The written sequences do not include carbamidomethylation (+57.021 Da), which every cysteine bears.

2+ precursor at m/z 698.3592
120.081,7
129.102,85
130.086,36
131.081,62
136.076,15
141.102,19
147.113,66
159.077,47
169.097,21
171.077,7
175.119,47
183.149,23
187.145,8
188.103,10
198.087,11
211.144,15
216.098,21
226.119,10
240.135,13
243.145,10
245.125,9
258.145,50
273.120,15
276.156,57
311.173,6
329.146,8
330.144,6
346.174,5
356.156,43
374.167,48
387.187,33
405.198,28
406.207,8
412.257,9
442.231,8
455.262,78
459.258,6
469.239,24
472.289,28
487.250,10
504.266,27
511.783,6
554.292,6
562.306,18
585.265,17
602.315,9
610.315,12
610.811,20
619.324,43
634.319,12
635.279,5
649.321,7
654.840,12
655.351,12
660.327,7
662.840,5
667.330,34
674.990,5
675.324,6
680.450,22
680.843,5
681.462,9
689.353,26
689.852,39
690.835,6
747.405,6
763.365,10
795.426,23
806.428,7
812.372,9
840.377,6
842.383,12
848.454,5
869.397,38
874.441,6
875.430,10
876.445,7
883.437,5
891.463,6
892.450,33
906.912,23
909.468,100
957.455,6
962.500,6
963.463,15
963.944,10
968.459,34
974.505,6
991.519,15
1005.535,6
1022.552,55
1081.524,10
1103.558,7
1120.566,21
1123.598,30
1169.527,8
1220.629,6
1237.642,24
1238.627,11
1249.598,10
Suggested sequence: SANTINKYVEEK (prob. 99%)
Formula: C60H98N16O22
Mass error: -0.2 ppm
Share of listed intensity explained: 65%
Cleavages seen: 11 of 11
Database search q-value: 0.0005
Source protein: Thyroxine-binding globulin (LOC127375470, A0A8P4KNY5)
Precursor neutral mass: 1394.704 Da
Explained peaks:
909.47 y7
129.10 y1-H2O
147.11 y1
131.08 a2
276.16 y2
1022.55 y8
258.15 y2-H2O
374.17 b4
159.08 b2
619.32 y10^2
356.16 b4-H2O
689.85 p-NH3^2
130.09 y1-NH3
667.33 y5
387.19 y3-H2O
892.45 b8
1123.60 y9
405.20 y3
504.27 y4
689.35 p-H2O^2
1237.64 y10
469.24 b5-H2O
795.43 y6
1120.57 b10
216.10 internal NT
610.81 y10-NH3^2
562.31 y9^2
273.12 b3
991.52 b9
136.08 imm(Y)
610.32 y10-H2O^2
654.84 y11^2
198.09 internal NT-H2O
243.15 internal NK
188.10 internal NT-CO
487.25 b5
1249.60 b11
875.43 b8-NH3
245.13 a3
406.21 internal NKY
649.32 y5-H2O
874.44 b8-H2O
459.26 a5
891.46 y7-H2O
511.78 y8^2
346.17 a4

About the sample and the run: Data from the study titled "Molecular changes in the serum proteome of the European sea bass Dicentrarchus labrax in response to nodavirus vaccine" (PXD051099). The sample was obtained from Dicentrarchus labrax. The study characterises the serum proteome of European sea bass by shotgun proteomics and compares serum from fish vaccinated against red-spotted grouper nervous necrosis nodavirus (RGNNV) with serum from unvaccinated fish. Digest: trypsin. Recorded on Orbitrap Exploris 480.